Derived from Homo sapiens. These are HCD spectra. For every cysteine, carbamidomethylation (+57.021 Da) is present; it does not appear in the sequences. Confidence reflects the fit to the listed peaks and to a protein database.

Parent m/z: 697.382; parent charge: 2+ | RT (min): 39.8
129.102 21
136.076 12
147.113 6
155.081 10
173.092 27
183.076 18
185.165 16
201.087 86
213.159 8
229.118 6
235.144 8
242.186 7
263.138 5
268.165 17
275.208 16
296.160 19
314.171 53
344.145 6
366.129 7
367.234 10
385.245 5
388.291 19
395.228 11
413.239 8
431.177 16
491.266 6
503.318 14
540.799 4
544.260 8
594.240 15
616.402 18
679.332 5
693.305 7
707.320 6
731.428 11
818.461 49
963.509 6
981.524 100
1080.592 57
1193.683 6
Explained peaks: 147.113 y1 +K; 275.208 y2 +K; 388.291 y3 +L; 503.318 y4 +D; 616.402 y5 +I; 731.428 y6 +D; 818.461 y7 +S; 981.524 y8 +Y; 491.266 y8^2; 1080.592 y9 +V; 540.799 y9^2; 1193.683 y10 +I; 201.087 b2 +EA; 314.171 b3 +I; 413.239 b4 +V; 129.102 y1-H2O; 963.509 y8-H2O; 183.076 b2-H2O; 296.160 b3-H2O; 395.228 b4-H2O; 173.092 a2; 385.245 a4; 185.165 IV-CO internal; 213.159 IV internal; 229.118 DI internal; 235.144 VY-CO internal; 242.186 LK internal; 263.138 VY internal; 344.145 DID internal; 366.129 YSD internal; 431.177 SDID internal; 136.076 Y immonium
Peptide call: EAIVYSDIDLKK 0.99
Mods: none
Elemental formula: C63H104N14O21
Share of listed intensity explained: 89%
Bond coverage: 10 of 11
Protein match: Omega-amidase NIT2 (NIT2, Q9NQR4)
Neutral mass: 1392.749 Da
Order not shown by the fragments: E1-A2